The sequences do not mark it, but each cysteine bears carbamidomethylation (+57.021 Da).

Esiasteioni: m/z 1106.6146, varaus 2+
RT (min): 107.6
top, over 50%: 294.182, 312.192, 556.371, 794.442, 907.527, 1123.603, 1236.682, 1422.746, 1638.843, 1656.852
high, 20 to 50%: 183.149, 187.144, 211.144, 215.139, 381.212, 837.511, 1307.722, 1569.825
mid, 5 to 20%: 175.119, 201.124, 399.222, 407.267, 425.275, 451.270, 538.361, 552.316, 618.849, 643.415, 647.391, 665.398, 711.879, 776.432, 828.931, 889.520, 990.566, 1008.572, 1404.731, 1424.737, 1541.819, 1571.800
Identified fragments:
- y5, 556.371
- b2, 201.124
- b4, 451.270
- b5, 552.316
- b6, 665.398
- b7, 794.442
- b8, 907.527
- b9, 1008.572
- b10, 1123.603
- b11, 1236.682
- b11(2+), 618.849
- b12, 1307.722
- b13, 1422.746
- b13(2+), 711.879
- b14, 1569.825
- b15, 1656.852
- b15(2+), 828.931
- y5-18, 538.361
- b6-18, 647.391
- b7-18, 776.432
- b8-18, 889.520
- b9-18, 990.566
- b13-18, 1404.731
- b15-18, 1638.843
- a14, 1541.819
- internal-PL-28, 183.149
- internal-TL-28, 187.144
- internal-PL, 211.144
- internal-TL, 215.139
- internal-PLT-18, 294.182
- internal-PLT, 312.192
- internal-SPLT, 399.222
- internal-PLTL, 425.275
Candidate: SLLHTLEITDLADFSPLTLL [firm]
Formula: C102H166N22O32 | Monoisotopic mass: 2211.2039 Da | Cleavages seen: 13 of 19 | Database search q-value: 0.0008 | Organism: Homo sapiens | Measured neutral mass: 2211.215 Da | Specificity: one end was not made by the enzyme | Order not shown by the fragments: S1-L2, L3-H4, P16-L20

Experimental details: Sample source (organism): Homo sapiens. Experimental condition: material: cells; extract: anti-Flag immunoprecipitation. The proteins were cleaved with trypsin. The measurements used Q Exactive HF as the mass spectrometer and HCD for fragmentation.